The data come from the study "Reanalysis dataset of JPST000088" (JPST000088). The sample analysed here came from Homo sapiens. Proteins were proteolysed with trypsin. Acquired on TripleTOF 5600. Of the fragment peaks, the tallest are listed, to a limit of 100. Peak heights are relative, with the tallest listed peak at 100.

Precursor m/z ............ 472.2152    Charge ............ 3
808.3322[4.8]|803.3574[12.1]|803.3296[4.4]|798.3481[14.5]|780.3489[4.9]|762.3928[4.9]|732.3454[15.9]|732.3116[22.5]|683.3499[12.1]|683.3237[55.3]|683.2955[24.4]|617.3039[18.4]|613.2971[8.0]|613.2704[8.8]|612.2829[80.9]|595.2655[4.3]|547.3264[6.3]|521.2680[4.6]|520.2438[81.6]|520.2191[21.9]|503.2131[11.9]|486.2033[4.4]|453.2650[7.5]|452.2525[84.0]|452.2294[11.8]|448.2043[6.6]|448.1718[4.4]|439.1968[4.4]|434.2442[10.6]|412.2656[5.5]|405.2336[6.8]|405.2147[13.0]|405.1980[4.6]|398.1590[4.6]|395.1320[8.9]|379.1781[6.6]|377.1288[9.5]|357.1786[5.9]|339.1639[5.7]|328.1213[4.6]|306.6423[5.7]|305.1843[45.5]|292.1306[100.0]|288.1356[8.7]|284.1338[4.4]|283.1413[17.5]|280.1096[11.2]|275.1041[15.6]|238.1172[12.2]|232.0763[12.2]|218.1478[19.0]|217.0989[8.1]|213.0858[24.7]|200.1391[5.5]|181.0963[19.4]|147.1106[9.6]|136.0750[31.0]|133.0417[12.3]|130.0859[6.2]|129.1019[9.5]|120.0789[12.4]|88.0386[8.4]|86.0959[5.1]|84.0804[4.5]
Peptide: YQIDPDAC(+57.02)FSAK (99%)
Chemical formula: C62H91N15O21S
Precursor mass error: +0.2 ppm
Share of listed intensity explained: 72%
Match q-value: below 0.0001
Organism: Homo sapiens
Neutral mass: 1413.624 Da
Marked peaks: 84.08 is immonium K-NH3, 86.10 is immonium L/I, 88.04 is immonium D, 120.08 is immonium F, 129.10 is y1-H2O, 130.09 is y1-NH3, 136.08 is immonium Y, 147.11 is y1, 200.14 is y2-H2O, 213.09 is DP internal, 218.15 is y2, 232.08 is AC(+57.02) internal, 275.10 is b2-NH3, 292.13 is b2, 305.18 is y3, 306.64 is y5(2+), 357.18 is QID internal, 405.21 is b3, 434.24 is y4-H2O, 439.20 is y8-H2O(2+), 448.20 is y8(2+), 452.25 is y4, 503.21 is b4-NH3, 520.24 is b4, 595.27 is y5-NH3, 612.28 is y5, 617.30 is b5, 683.32 is y6, 732.31 is b6, 780.35 is y7-H2O, 798.35 is y7, 803.36 is b7